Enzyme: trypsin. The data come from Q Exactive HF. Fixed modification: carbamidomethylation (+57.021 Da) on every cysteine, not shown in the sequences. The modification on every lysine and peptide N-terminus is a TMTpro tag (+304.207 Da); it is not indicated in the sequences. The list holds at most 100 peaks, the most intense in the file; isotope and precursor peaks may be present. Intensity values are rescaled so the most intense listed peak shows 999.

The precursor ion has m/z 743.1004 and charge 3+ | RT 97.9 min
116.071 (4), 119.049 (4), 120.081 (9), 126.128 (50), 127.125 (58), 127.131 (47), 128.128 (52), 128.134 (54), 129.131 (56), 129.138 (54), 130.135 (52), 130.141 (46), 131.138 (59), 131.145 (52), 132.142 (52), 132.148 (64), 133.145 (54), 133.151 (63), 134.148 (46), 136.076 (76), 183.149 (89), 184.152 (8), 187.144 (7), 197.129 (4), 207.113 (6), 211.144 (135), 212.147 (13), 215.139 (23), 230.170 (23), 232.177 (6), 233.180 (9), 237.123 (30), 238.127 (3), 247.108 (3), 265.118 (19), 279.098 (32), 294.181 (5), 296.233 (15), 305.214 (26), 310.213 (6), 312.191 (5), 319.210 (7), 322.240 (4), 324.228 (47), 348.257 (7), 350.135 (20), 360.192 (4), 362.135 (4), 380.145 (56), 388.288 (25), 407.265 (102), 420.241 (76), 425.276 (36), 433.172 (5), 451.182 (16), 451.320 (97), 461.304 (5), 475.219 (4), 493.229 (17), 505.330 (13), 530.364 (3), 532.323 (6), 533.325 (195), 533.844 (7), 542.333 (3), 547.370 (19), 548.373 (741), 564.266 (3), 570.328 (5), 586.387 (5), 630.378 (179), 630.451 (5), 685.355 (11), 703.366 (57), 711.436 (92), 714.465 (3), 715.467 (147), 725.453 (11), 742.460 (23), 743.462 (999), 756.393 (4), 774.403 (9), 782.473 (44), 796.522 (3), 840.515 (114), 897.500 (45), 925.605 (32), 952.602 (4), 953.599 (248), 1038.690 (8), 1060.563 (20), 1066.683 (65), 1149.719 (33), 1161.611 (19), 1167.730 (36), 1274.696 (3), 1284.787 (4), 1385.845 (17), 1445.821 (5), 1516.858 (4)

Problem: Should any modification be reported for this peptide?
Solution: None.

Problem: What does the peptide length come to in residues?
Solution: The peptide has 14 residues.

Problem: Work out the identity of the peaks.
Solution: 451.32 (y1+), 548.37 (y2+), 711.44 (y3+), 782.47 (y4+), 897.50 (y5+), 1060.56 (y6+), 1161.61 (y7+), 1274.70 (y8+), 420.24 (b1+), 533.33 (b2+), 630.38 (b3+), 840.52 (b5+), 953.60 (b6+), 1066.68 (b7+), 1167.73 (b8+), 1445.82 (b10+), 1516.86 (b11+), 530.36 (y2-H2O+), 725.45 (b4-H2O+), 1149.72 (b8-H2O+), 505.33 (a2+), 925.61 (a6+), 1038.69 (a7+), 183.15 (int LP-CO), 187.14 (int IT-CO), 197.13 (int IT-H2O), 211.14 (int LP), 215.14 (int IT), 237.12 (int TY-CO), 247.11 (int TY-H2O), 265.12 (int TY), 279.10 (int YD), 324.23 (int LPI), 350.14 (int YDA), 362.14 (int TYD-H2O), 380.15 (int TYD), 425.28 (int PLIT), 451.18 (int TYDA), 493.23 (int ITYD), 703.37 (int PLITYD), 136.08 (imm Y), 305.21 (cleaved tag), 126.13 (reporter ion), 127.13 (reporter ion), 127.13 (reporter ion), 128.13 (reporter ion), 128.13 (reporter ion), 129.13 (reporter ion), 129.14 (reporter ion), 130.14 (reporter ion), 130.14 (reporter ion), 131.14 (reporter ion), 131.15 (reporter ion), 132.14 (reporter ion), 132.15 (reporter ion), 133.15 (reporter ion), 133.15 (reporter ion), 134.15 (reporter ion), 184.15 (int LP-CO 13C), 212.15 (int LP 13C), 238.13 (int TY-CO 13C)

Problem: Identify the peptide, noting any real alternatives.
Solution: DLPIPLITYDAYPK
ID confidence: 99%

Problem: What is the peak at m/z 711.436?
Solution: The ion observed at m/z 711.436 is y3+. It represents the last 3 residues (YPK), charge 1+.

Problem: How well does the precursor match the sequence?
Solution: The expected m/z is 743.1005, making the error -0.1 ppm.

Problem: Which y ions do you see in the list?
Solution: y1, y2, y3, y4, y5, y6, y7 and y8.